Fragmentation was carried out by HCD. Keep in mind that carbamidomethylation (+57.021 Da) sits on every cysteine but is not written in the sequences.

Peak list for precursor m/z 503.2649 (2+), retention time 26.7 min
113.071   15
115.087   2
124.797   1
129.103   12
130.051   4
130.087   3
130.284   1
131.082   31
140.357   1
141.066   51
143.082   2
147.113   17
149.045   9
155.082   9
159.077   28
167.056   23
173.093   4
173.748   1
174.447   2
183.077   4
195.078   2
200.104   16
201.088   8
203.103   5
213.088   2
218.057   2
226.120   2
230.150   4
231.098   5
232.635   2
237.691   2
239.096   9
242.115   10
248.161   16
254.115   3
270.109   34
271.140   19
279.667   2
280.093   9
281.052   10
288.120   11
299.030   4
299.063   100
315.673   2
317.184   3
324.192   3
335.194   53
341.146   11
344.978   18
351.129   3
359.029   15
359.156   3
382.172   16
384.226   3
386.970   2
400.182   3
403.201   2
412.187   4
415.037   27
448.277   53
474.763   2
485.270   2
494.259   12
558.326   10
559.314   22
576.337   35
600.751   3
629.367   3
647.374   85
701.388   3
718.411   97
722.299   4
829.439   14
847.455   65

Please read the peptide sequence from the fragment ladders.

Taking the precursor at m/z 503.2649 with its charge of 2+, we get a neutral mass of 1004.515 Da.

y series read C-terminus first; origin at water plus a proton (19.018):
y1 147.113: +128.095 = K
y2 248.161: +101.048 = T
y3 335.194: +87.033 = S
y4 448.277: +113.083 = L/I
y5 576.337: +128.060 = Q
y6 647.374: +71.037 = A
y7 718.411: +71.037 = A
y8 847.455: +129.044 = E
Interval from the last y ion to the full peptide (MH+): 158.07 = a gap (could be A + S, or G + T, in either order)

b series, read from the N-terminus, starting from a proton (1.007):
b2 159.077: +158.070 = a gap (could be A + S, or G + T, in either order)
b3 288.120: +129.043 = E
b4 359.156: +71.036 = A

Partial sequence: <gap 158.070>EAAQLSTK. Each L may be isoleucine.

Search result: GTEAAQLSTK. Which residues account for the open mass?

GT weighs 158.069, for the gap of 158.070.
The peptide's calculated mass is 1004.514 Da.

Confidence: very high, 99%
Assigned peaks: 115.087 is internal AA-CO; 129.103 is y1-H2O; 130.087 is y1-NH3; 131.082 is a2; 141.066 is b2-H2O; 143.082 is internal AA; 147.113 is y1; 159.077 is b2; 173.093 is internal EA-CO; 183.077 is internal EA-H2O; 200.104 is internal AQ; 201.088 is internal EA; 203.103 is internal TE-CO; 213.088 is internal TE-H2O; 230.150 is y2-H2O; 231.098 is internal TE; 248.161 is y2; 270.109 is b3-H2O; 271.140 is internal AAQ; 279.667 is y5-H2O++; 288.120 is b3; 317.184 is y3-H2O; 324.192 is y6++; 335.194 is y3; 341.146 is b4-H2O; 359.156 is b4; 384.226 is internal AAQL; 400.182 is internal EAAQ; 412.187 is b5-H2O; 448.277 is y4; 494.259 is precursor-H2O++; 558.326 is y5-H2O; 559.314 is y5-NH3; 576.337 is y5; 629.367 is y6-H2O; 647.374 is y6; 701.388 is y7-NH3; 718.411 is y7; 829.439 is y8-H2O; 847.455 is y8